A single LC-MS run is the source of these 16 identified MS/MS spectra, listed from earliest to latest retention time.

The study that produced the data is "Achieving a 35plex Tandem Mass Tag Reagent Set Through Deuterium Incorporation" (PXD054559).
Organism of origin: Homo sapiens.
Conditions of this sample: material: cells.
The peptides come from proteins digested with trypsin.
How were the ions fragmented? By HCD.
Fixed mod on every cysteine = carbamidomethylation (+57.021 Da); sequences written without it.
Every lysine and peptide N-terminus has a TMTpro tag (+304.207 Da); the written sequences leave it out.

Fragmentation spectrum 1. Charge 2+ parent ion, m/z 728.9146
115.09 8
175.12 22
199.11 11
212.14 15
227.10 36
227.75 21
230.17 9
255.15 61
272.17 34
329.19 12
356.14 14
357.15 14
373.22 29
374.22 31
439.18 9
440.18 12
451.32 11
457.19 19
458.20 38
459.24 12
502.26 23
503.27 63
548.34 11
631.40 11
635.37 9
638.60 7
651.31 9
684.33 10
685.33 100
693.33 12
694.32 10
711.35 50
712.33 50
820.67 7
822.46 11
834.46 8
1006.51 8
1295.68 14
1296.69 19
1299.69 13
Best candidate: TAASGAAGDK
Est. probability: 0.90
Peak annotations:
y5-H2O²⁺: 374.22
y1: 451.32
b3: 548.34
b4: 635.37
y6: 822.46
b7: 834.46
b9: 1006.51

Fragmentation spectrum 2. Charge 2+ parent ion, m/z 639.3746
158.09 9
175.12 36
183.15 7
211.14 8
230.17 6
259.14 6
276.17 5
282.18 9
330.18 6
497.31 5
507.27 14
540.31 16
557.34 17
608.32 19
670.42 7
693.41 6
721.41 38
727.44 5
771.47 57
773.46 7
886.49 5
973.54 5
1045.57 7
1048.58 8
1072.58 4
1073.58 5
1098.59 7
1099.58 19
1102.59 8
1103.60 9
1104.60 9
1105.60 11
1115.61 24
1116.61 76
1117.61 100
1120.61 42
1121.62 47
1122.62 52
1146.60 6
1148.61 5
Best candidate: SDTLPLATR
Est. probability: 0.99
Peak annotations:
y1-NH3: 158.09
y1: 175.12
y2-NH3: 259.14
y2: 276.17
int. PLA: 282.18
y3-NH3: 330.18
b2: 507.27
y5-NH3: 540.31
y5: 557.34
b3: 608.32
y6: 670.42
a4: 693.41
b4: 721.41
y7: 771.47
y8: 886.49

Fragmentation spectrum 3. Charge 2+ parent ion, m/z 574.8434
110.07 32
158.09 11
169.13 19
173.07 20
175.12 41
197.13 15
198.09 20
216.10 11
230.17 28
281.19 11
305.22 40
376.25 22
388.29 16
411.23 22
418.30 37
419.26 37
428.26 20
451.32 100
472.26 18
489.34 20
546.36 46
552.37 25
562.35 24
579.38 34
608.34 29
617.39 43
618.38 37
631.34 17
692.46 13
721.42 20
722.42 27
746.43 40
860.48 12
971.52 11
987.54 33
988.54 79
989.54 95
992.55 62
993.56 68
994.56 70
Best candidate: TMALPVGR
Est. probability: 0.90
Peak annotations:
y1-NH3: 158.09
y1: 175.12
cleaved tag: 305.22
y4-NH3: 411.23
y4: 428.26
b3: 608.34
b4: 721.42

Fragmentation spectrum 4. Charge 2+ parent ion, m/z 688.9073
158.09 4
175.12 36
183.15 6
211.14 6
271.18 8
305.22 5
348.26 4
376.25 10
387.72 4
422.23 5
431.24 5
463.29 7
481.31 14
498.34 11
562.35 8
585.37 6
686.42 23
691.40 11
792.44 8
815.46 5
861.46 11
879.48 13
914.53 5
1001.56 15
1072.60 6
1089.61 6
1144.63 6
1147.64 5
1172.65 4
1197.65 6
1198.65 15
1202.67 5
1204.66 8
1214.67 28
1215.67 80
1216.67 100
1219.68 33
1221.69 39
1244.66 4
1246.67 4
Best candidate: ASVETSPLLR
Est. probability: 0.99
Peak annotations:
y1-NH3: 158.09
y1: 175.12
y2-NH3: 271.18
cleaved tag: 305.22
a1: 348.26
b1: 376.25
b2: 463.29
y4-NH3: 481.31
y4: 498.34
b3: 562.35
y5: 585.37
y6: 686.42
b4: 691.40
b5: 792.44
y7: 815.46
b6-H2O: 861.46
b6: 879.48
y8: 914.53
y9: 1001.56
b8: 1089.61

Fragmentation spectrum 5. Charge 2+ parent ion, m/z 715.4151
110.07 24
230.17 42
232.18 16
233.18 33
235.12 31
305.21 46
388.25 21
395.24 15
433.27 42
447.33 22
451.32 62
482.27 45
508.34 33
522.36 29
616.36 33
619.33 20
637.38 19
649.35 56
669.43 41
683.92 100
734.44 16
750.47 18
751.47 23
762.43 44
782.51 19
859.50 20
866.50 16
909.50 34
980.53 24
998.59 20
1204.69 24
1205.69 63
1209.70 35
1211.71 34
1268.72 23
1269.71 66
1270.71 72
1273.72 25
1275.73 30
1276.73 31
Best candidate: M[+15.9949]IDIEGK
Est. probability: 0.90
Peak annotations:
cleaved tag: 305.21
y1: 451.32
y2: 508.34
b3-CH4SO: 616.36
y3: 637.38
y4: 750.47

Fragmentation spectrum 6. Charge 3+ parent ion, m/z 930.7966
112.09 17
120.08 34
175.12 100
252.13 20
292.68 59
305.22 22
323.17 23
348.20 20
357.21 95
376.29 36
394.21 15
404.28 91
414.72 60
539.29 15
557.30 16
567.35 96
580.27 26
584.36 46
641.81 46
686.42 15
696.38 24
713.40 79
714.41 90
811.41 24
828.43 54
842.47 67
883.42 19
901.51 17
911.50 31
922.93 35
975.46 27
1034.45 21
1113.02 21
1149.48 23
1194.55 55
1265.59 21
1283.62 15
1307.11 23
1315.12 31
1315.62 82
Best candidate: VYFQSPPGAAGEGPGGADDEGPVRR
Est. probability: 0.90
Peak annotations:
imm. R-NH3: 112.09
imm. F: 120.08
y1: 175.12
int. PPG: 252.13
y5²⁺: 292.68
cleaved tag: 305.22
int. PPGA: 323.17
y6-H2O²⁺: 348.20
y6²⁺: 357.21
a1: 376.29
int. PPGAA: 394.21
b1: 404.28
y7²⁺: 414.72
b2: 567.35
y5: 584.36
y13²⁺: 641.81
a3: 686.42
y6-NH3: 696.38
y6: 713.40
b3: 714.41
y7-NH3: 811.41
y7: 828.43
b4: 842.47
b5-H2O: 911.50
y20-NH3²⁺: 922.93
y13-NH3: 1265.59

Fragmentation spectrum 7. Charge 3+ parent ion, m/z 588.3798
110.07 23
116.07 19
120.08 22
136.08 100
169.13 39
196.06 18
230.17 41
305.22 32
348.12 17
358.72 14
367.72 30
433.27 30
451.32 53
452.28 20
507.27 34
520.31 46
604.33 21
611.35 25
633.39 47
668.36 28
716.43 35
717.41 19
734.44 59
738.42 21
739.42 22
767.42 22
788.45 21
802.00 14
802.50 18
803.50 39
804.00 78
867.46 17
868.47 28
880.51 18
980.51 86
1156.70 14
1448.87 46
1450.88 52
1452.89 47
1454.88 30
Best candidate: FDISLKK
Est. probability: 0.90
Peak annotations:
imm. F: 120.08
cleaved tag: 305.22
y1: 451.32
b1: 452.28
b4: 767.42
b5: 880.51

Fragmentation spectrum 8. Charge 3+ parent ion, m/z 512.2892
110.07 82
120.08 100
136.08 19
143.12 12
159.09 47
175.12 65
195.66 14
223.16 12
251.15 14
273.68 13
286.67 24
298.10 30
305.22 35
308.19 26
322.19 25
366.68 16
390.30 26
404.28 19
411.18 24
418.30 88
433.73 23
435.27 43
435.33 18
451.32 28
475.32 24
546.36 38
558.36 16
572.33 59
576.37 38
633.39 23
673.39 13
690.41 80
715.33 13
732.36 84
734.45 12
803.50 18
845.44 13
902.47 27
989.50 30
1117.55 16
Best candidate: LQSGICHLFR
Est. probability: 0.99
Peak annotations:
imm. H: 110.07
imm. F: 120.08
y1: 175.12
int. HL-CO: 223.16
int. HL: 251.15
y4²⁺: 286.67
int. CH: 298.10
cleaved tag: 305.22
y2: 322.19
y5²⁺: 366.68
a1: 390.30
int. ICH: 411.18
b1: 418.30
y3: 435.27
b2: 546.36
y4: 572.33
b3: 633.39
b4-NH3: 673.39
b4: 690.41
y5-NH3: 715.33
y5: 732.36
b5: 803.50
y6: 845.44
y7: 902.47
y8: 989.50
y9: 1117.55

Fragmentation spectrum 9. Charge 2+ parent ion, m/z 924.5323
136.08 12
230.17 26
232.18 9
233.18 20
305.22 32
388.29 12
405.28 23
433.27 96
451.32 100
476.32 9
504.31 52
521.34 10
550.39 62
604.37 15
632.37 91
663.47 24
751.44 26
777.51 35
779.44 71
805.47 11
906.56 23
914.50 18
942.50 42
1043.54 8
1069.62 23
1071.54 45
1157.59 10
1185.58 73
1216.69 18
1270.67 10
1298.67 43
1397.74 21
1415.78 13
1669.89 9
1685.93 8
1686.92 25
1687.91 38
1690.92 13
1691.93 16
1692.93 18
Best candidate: QAQFYENIVK
Est. probability: 0.99
Peak annotations:
imm. Y: 136.08
cleaved tag: 305.22
a1: 405.28
b1: 433.27
y1: 451.32
a2: 476.32
b2: 504.31
y2: 550.39
a3: 604.37
b3: 632.37
y3: 663.47
a4: 751.44
y4: 777.51
b4: 779.44
y5: 906.56
a5: 914.50
b5: 942.50
a6: 1043.54
y6: 1069.62
b6: 1071.54
a7: 1157.59
b7: 1185.58
y7: 1216.69
a8: 1270.67
b8: 1298.67
b9: 1397.74
y9: 1415.78

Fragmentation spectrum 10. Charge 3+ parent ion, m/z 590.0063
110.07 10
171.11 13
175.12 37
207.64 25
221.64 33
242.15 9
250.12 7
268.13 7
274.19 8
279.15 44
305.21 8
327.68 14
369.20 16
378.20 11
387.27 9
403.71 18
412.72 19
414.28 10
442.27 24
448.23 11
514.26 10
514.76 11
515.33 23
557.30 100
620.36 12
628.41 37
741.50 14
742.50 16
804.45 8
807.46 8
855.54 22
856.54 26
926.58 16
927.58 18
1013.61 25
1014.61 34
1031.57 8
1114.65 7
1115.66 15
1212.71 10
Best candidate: HDPTSANLLQLVR
Est. probability: 0.99
Peak annotations:
imm. H: 110.07
y1: 175.12
b1²⁺: 221.64
int. LQ: 242.15
y2: 274.19
b2²⁺: 279.15
cleaved tag: 305.21
b3²⁺: 327.68
b4-H2O²⁺: 369.20
b4²⁺: 378.20
y3: 387.27
b5-H2O²⁺: 412.72
a1: 414.28
b1: 442.27
b6-H2O²⁺: 448.23
b7²⁺: 514.26
b7²⁺ iso1: 514.76
y4: 515.33
b2: 557.30
y5: 628.41
y6: 741.50
y7: 855.54
y8: 926.58
y8 iso1: 927.58
y9: 1013.61
y10: 1114.65

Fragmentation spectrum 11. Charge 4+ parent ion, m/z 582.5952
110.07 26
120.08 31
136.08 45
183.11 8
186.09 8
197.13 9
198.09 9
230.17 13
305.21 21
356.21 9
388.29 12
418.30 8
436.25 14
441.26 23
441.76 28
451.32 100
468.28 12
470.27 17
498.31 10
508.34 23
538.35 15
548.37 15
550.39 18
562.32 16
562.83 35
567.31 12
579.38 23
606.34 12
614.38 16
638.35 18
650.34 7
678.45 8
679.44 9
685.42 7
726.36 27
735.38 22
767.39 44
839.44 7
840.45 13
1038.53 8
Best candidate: HPTALGLEVGQEIQVK
Est. probability: 0.90
Peak annotations:
imm. H: 110.07
cleaved tag: 305.21
b4²⁺: 356.21
b6²⁺: 441.26
y1: 451.32
y2: 550.39
b8²⁺: 562.32
y3: 678.45

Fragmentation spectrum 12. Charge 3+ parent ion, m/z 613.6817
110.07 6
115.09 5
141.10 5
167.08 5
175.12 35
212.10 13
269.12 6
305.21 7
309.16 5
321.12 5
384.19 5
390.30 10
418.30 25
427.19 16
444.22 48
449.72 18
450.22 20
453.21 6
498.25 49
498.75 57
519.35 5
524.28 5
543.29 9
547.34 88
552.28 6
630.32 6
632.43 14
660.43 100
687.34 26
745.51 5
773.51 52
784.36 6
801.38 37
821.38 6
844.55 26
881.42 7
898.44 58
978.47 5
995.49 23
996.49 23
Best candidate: IEILAPPNGSVPGDR
Est. probability: 0.99
Peak annotations:
y1: 175.12
int. PN: 212.10
int. PNG: 269.12
cleaved tag: 305.21
int. PPN: 309.16
a1: 390.30
b1: 418.30
y4-NH3: 427.19
y4: 444.22
y9²⁺: 449.72
y9²⁺ iso1: 450.22
int. PPNGS: 453.21
y10²⁺: 498.25
y10²⁺ iso1: 498.75
a2: 519.35
y5: 543.29
b2: 547.34
int. PPNGSV: 552.28
y6: 630.32
a3: 632.43
b3: 660.43
y7: 687.34
a4: 745.51
b4: 773.51
y8-NH3: 784.36
y8: 801.38
b5: 844.55
y9-NH3: 881.42
y9: 898.44
y10-NH3: 978.47
y10: 995.49
y10 iso1: 996.49

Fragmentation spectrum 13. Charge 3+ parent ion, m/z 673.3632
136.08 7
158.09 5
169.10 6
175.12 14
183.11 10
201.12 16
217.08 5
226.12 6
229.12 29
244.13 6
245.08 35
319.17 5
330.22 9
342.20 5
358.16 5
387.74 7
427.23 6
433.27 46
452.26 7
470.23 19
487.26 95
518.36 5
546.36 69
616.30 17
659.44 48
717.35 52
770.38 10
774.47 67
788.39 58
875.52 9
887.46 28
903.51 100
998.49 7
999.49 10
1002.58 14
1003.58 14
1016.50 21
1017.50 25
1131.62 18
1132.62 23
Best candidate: QLLDEVEVATEPAGSR
Est. probability: 0.99
Peak annotations:
y1-NH3: 158.09
int. PA: 169.10
y1: 175.12
int. LD-CO: 201.12
int. DE-CO: 217.08
int. PAG: 226.12
int. LD: 229.12
y5²⁺: 244.13
int. DE: 245.08
y3: 319.17
int. LLD: 342.20
int. LDE: 358.16
b1: 433.27
y5-NH3: 470.23
y5: 487.26
a2: 518.36
b2: 546.36
y6: 616.30
b3: 659.44
y7: 717.35
y8-H2O: 770.38
b4: 774.47
y8: 788.39
a5: 875.52
y9: 887.46
b5: 903.51
y10-H2O: 998.49
b6: 1002.58
b6 iso1: 1003.58
y10: 1016.50
y10 iso1: 1017.50
b7: 1131.62
b7 iso1: 1132.62

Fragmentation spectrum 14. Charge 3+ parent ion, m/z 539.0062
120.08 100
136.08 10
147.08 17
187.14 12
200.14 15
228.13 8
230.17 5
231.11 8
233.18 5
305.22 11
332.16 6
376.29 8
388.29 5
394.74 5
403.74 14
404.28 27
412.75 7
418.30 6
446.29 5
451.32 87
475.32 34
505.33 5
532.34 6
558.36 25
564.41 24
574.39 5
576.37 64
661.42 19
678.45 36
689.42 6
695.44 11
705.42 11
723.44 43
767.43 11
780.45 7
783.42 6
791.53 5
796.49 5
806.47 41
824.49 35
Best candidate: VATFTINIK
Est. probability: 0.99
Peak annotations:
imm. F: 120.08
int. IN-CO: 200.14
int. IN: 228.13
cleaved tag: 305.22
a1: 376.29
b1: 404.28
y1: 451.32
b2: 475.32
b3-H2O: 558.36
y2: 564.41
b3: 576.37
y3-NH3: 661.42
y3: 678.45
a4: 695.44
b4-H2O: 705.42
b4: 723.44
y4: 791.53
a5: 796.49
b5-H2O: 806.47
b5: 824.49

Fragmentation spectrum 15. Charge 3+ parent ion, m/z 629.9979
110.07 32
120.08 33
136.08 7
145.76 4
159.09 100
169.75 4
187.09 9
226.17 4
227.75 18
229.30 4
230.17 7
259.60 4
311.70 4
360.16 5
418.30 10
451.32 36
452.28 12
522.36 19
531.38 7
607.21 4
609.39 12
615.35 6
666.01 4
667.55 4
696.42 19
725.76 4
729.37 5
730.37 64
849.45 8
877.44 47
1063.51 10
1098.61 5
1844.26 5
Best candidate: FYDFWESSAK
Est. probability: 0.99
Peak annotations:
imm. F: 120.08
imm. Y: 136.08
imm. W: 159.09
y1²⁺: 226.17
y1: 451.32
b1: 452.28
y2: 522.36
y3: 609.39
b2: 615.35
y4: 696.42
b3: 730.37
a4: 849.45
b4: 877.44

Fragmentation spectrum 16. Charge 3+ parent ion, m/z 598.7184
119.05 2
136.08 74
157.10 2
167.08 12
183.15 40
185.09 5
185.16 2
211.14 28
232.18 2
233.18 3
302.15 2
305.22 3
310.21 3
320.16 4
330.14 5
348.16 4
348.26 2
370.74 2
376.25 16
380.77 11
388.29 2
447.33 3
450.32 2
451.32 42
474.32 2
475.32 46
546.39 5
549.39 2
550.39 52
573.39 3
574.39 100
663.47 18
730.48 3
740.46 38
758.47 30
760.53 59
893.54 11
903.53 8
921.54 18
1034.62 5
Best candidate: AVVPSYIPLVK
Est. probability: 0.99
Peak annotations:
imm. Y: 136.08
int. PS-CO: 157.10
int. PS-H2O: 167.08
int. IP-CO: 183.15
int. PS: 185.09
int. IP: 211.14
cleaved tag: 305.22
int. PLV: 310.21
int. PSY-H2O: 330.14
int. PSY: 348.16
a1: 348.26
b1: 376.25
y4²⁺: 380.77
a2: 447.33
y1: 451.32
b2: 475.32
a3: 546.39
y2: 550.39
b3: 574.39
y3: 663.47
a5: 730.48
b5-H2O: 740.46
b5: 758.47
y4: 760.53
a6: 893.54
b6-H2O: 903.53
b6: 921.54
b7: 1034.62